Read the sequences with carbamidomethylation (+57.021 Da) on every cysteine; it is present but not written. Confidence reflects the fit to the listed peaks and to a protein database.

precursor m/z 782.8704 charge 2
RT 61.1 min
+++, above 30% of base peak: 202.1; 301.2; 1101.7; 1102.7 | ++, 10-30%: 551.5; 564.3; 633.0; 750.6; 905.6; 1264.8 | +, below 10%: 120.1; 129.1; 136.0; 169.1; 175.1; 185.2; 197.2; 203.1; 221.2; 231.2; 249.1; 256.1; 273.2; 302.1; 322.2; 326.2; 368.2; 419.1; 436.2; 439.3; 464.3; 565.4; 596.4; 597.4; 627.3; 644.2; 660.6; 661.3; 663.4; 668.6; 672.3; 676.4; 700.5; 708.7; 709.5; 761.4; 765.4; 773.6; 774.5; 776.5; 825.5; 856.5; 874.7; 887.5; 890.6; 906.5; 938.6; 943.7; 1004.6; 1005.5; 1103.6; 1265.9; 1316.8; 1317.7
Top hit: FTSSGFIEM(+15.99)SISSR
ID confidence: 0.55
Other candidates: none
Assignments: {"175.1": "y1", "221.2": "a2", "231.2": "b2-H2O", "249.1": "b2", "627.3": "b6", "709.5": "y13²⁺", "773.6": "p-H2O²⁺", "825.5": "y7", "938.6": "y8", "1316.8": "y12"}

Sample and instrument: In terms of species, the sample is from Toxoplasma gondii. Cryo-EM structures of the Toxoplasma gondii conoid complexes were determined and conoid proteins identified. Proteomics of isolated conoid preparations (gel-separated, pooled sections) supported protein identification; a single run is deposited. Proteolysis: trypsin. Data were collected on Orbitrap Eclipse. Fragments were measured at unit resolution, so match them within 0.5 m/z.